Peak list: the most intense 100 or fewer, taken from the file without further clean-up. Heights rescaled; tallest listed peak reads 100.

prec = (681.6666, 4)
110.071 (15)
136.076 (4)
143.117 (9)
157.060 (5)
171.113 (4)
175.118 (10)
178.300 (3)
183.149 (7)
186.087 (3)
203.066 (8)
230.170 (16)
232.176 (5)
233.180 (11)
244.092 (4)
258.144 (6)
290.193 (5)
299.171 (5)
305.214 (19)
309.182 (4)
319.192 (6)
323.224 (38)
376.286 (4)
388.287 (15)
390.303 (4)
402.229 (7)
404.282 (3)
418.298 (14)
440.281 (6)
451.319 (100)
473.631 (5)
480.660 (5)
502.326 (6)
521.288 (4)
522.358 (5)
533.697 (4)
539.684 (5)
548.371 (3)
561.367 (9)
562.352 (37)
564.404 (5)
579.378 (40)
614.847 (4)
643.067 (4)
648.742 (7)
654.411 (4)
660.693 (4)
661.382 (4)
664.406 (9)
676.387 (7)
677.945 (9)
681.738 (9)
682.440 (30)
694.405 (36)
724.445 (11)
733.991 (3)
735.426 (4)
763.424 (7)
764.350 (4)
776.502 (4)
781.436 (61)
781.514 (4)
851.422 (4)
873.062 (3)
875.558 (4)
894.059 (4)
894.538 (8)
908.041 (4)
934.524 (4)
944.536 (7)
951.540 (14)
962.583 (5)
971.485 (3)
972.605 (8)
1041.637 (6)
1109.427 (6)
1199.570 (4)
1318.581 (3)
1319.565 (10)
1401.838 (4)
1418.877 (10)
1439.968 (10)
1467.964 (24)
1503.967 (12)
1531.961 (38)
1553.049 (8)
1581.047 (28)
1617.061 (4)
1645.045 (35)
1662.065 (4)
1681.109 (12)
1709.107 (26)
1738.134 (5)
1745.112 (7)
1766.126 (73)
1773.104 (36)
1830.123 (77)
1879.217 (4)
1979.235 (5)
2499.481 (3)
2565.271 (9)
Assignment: (tmtpro)-M(ox)K(tmtpro)PRPIAILQGLSDQK(tmtpro) (prob. 0.99)
Elemental formula: C103[13C]21H214N26[15N]6O32S
Calculated monoisotopic mass: 2722.6349 Da
Mass error: +0.9 ppm
From protein: Titin (Ttn, A2ASS6)
Species: Mus musculus
Neutral mass: 2722.637 Da
Residues the ladder does not order: M1-A7
Matched peaks: y1 (451.319); y2 (579.378); y2++ (290.193); y3 (694.405); y4 (781.436); y6 (951.540); b7 (1418.877); b7+++ (473.631); b8 (1531.961); b9 (1645.045); b10 (1773.104); b11 (1830.123); y2-H2O (561.367); y2-NH3 (562.352); y3-H2O (676.387); y4-H2O (763.424); b8-CH4SO (1467.964); b9-CH4SO (1581.047); b10-CH4SO (1709.107); b11-CH4SO (1766.126); b12-CH4SO (1879.217); a8 (1503.967); a10 (1745.112); internal-GL-CO (143.117); internal-GL (171.113); internal-QG (186.087); internal-SD (203.066); internal-DQ (244.092); internal-GLS (258.144); internal-LQG (299.171); intact tag (305.214)

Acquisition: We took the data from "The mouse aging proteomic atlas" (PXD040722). Organism of origin: Mus musculus. Sample conditions: strain: C57BL/6J; genotype: wild type; mixed in run: ages 6, 15, 24 and 30 months. Digestion was done with trypsin. Spectra from Orbitrap Fusion Lumos.